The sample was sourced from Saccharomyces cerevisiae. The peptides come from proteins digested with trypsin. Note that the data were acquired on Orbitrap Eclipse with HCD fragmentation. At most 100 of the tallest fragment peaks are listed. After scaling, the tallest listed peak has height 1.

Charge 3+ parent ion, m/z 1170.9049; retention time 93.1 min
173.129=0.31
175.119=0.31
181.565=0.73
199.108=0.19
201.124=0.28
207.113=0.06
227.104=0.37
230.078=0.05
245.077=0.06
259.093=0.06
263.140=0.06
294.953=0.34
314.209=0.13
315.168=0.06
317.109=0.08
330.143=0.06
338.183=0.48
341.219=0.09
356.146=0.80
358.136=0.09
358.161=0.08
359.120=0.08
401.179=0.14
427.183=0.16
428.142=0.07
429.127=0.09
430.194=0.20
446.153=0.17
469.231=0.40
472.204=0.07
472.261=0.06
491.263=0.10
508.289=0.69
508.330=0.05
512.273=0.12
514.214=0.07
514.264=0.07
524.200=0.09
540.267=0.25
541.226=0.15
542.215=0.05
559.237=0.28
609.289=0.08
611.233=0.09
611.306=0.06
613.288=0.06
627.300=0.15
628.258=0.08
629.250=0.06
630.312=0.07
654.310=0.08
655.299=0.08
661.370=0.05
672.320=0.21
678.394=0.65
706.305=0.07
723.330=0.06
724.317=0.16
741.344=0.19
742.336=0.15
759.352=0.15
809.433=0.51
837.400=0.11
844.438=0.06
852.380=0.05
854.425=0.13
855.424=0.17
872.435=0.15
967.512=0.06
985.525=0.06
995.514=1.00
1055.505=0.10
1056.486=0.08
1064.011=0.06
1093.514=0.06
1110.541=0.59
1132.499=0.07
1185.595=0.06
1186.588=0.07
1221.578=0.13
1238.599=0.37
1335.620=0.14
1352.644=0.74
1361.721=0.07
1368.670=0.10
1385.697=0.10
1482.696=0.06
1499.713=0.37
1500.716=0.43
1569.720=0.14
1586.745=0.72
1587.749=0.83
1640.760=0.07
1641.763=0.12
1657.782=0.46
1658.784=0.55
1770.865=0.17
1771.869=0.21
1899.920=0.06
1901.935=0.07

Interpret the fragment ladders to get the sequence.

A neutral mass of 3509.693 Da follows from the precursor at m/z 1170.9049 with charge 3+.

y series, reading in from the C-terminus, initial value water plus a proton (19.018):
y1 175.119: +156.101 = R
y2 338.183: +163.064 = Y
y 508.289: +170.106 = a mass that would fit A + V, or G + L/I
y 678.394: +170.105 = a mass that would fit A + V, or G + L/I
y 809.433: +131.039 = M
y 995.514: +186.081 = W
y 1110.541: +115.027 = D
y 1238.599: +128.058 = Q
y 1352.644: +114.045 = N
y 1499.713: +147.069 = F
y 1586.745: +87.032 = S
y 1657.782: +71.037 = A
y 1770.865: +113.083 = L/I
y 1899.920: +129.055 = E
Final y -> MH+: 1610.78 = a gap (residues unknown)

b series (read from the N-terminus; start 1.007, a proton):
b2 201.124: +200.117 = a mass that would fit L/I + S, or T + V
b3 314.209: +113.085 = L/I
b 630.312: +316.103 = a gap (residues unknown)
b 759.352: +129.040 = E
b 872.435: +113.083 = L/I
b 985.525: +113.090 = L/I
b 1186.588: +201.063 = a mass that would fit N + S
b 1385.697: +199.109 = a mass that would fit A + Q

From b 1385.697, y 1899.920 and the neutral mass: 226.09 = a mass that would fit E + P

From these steps alone: [gap 200.117]L[gap 316.103]ELL[gap 201.063][gap 199.109][gap 226.09]ELASFNQDWM[gap 170.105][gap 170.106]YR. L stands for leucine or isoleucine, which have the same mass.

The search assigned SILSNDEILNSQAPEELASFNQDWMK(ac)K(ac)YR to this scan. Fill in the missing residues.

The gap of 200.117 is SI, calculated 200.116.
The gap of 316.103 is SND, calculated 316.102.
The gap of 201.063 is NS, calculated 201.075.
The gap of 199.109 is QA, calculated 199.096.
The gap of 226.09 is PE, calculated 226.095.
The gap of 170.105 is K(ac), calculated 170.106.
The gap of 170.106 is K(ac), calculated 170.106.
Its calculated mass is 3509.677 Da, and the precursor gives 3509.693.

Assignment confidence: good
Marked peaks:
m/z 995.514: y6
m/z 1587.749: y11 iso1
m/z 356.146: int. PEE
m/z 1352.644: y9
m/z 1586.745: y11
m/z 508.289: y3
m/z 678.394: y4
m/z 1110.541: y7
m/z 1658.784: y12 iso1
m/z 809.433: y5
m/z 338.183: y2
m/z 1657.782: y12
m/z 1500.716: y10 iso1
m/z 469.231: int. PEEL
m/z 1238.599: y8
m/z 227.104: int. PE
m/z 1499.713: y10
m/z 175.119: y1
m/z 173.129: a2
m/z 201.124: b2
m/z 540.267: int. PEELA
m/z 1771.869: y13 iso1
m/z 430.194: int. LSND
m/z 741.344: b7-H2O
m/z 199.108: int. PE-CO
m/z 446.153: int. SNDE
m/z 1770.865: y13
m/z 427.183: int. APEE
m/z 759.352: b7
m/z 872.435: b8
m/z 627.300: int. PEELAS
m/z 1569.720: y11-NH3
m/z 1335.620: y9-NH3
m/z 401.179: int. NSQA
m/z 854.425: b8-H2O
m/z 314.209: b3
m/z 1221.578: y8-NH3
m/z 1641.763: y12-NH3 iso1
m/z 491.263: y3-NH3
m/z 1385.697: b13
m/z 1368.670: b13-NH3
m/z 341.219: int. K(ac)K(ac)
m/z 358.136: int. NQD
m/z 358.161: int. DEI
m/z 359.120: int. NDE
m/z 317.109: int. SND
m/z 630.312: b6
m/z 1186.588: b11
m/z 1640.760: y12-NH3
m/z 472.204: int. NDEI
m/z 844.438: a8
m/z 472.261: int. MK(ac)K(ac)
m/z 245.077: int. DE
m/z 1482.696: y10-NH3
m/z 967.512: b9-H2O
m/z 613.288: b6-NH3
m/z 985.525: b9
m/z 1899.920: y14
m/z 259.093: int. EE
m/z 315.168: int. LSN
m/z 330.143: int. NSQ
m/z 1093.514: y7-NH3
m/z 230.078: int. ND
m/z 661.370: y4-NH3